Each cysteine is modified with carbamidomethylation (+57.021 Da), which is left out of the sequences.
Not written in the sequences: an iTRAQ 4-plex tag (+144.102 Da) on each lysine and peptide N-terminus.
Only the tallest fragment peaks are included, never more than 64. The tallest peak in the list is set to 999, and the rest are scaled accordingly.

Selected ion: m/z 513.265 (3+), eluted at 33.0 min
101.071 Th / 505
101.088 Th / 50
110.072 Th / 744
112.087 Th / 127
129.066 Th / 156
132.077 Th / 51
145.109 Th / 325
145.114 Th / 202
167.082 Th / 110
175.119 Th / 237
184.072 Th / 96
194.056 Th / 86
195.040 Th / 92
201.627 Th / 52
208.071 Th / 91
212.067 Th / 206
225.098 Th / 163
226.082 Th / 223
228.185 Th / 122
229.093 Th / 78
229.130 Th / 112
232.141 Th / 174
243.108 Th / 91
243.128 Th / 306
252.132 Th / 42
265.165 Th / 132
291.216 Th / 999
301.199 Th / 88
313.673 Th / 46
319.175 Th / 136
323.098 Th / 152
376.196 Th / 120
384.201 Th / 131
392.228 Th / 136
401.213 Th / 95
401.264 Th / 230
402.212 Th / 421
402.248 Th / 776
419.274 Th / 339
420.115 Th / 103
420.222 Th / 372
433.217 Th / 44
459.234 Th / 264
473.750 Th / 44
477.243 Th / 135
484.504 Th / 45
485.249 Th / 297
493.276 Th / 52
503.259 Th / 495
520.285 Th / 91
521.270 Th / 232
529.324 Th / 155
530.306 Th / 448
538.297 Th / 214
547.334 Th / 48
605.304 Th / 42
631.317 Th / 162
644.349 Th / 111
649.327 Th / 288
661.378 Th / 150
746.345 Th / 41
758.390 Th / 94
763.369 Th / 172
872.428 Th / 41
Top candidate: SSTTQNNNQQK (0.99)
Modifications: only the fixed ones | Calculated mass: 1536.7736 Da | Matched intensity: 58% | Bonds covered: 10 of 10 | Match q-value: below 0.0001 | From protein: CCR4-NOT transcription complex subunit 2 (Cnot2, Q8C5L3) | Species: Mus musculus | Observed mass: 1536.773 Da
Annotation: Q immonium (101.071); tag ion (145.109); y2-NH3^2 (201.627); internal NN (229.093); b1 (232.141); internal QN (243.108); y1 (291.216); b2 (319.175); a3 (392.228); y2-H2O (401.264); b3-H2O (402.212); y2-NH3 (402.248); y2 (419.274); b3 (420.222); a4 (493.276); b4-H2O (503.259); b4 (521.270); y3-H2O (529.324); y3-NH3 (530.306); y3 (547.334); b5-H2O (631.317); y4-NH3 (644.349); b5 (649.327); y4 (661.378); b6-NH3 (746.345); y5-NH3 (758.390); b6 (763.369); y6-NH3 (872.428)

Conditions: The biological source of the sample is Mus musculus. Sample conditions: material: primary astrocytes; extract: singly phosphorylated peptides; fraction: 2. The peptides result from digestion with trypsin. The mass spectrometer was Q Exactive.